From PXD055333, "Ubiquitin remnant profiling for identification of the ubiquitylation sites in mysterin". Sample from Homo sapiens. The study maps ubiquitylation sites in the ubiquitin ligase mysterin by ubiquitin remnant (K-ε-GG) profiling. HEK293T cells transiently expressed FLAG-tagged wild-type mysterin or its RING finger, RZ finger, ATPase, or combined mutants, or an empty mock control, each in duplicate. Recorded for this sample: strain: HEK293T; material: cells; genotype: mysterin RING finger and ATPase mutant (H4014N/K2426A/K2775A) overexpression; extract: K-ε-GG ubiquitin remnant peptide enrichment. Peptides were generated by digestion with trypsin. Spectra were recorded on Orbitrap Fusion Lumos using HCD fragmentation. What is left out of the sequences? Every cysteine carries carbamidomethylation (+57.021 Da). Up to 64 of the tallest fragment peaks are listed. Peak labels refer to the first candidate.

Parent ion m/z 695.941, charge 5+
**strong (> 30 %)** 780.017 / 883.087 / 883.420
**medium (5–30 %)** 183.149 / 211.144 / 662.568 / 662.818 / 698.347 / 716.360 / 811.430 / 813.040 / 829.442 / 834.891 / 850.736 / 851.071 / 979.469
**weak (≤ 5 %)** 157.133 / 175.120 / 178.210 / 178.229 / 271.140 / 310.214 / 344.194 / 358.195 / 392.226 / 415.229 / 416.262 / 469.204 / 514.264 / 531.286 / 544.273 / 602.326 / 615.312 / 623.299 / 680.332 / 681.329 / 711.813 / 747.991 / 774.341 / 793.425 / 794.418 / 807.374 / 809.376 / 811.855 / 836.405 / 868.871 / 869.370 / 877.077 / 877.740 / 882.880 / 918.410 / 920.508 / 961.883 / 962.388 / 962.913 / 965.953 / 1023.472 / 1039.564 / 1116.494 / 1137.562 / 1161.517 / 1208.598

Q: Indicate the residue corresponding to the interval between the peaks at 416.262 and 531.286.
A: Gap of 115.024 observed, consistent with residue mass 115.027 for aspartate (D).

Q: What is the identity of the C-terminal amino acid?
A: R = arginine.

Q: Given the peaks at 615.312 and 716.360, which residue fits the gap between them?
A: They sit 101.048 apart, and that matches threonine (T) (residue mass 101.048).

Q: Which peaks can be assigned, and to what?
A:
175.120: y1 +R
416.262: y3 +QL
531.286: y4 +D
602.326: y5 +A
711.813: y12 2+
834.891: y14 2+ +FV
780.017: y20 3+
813.040: y21 3+ +V
850.736: y22 3+ +L
883.087: y23 3+ +P
344.194: b2 +TK[+114.0429]
415.229: b3 +A
544.273: b4 +E
615.312: b5 +A
716.360: b6 +T
829.442: b7 +I
514.264: y4-NH3
698.347: b6-H2O
811.430: b7-H2O
183.149: IP-CO internal
211.144: IP internal
310.214: PLV internal
851.071: y22 3+ 13C
883.420: y23 3+ 13C

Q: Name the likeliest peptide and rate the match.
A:
#1 TK[+114.0429]AEATIPLVPGRDEDFVGRDDFDDADQLR (99%)

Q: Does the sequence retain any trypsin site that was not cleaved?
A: Yes; the enzyme missed 2, after R13 and R20.

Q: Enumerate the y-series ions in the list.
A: y1, y3, y4, y5, y12, y14, y20, y21, y22 and y23.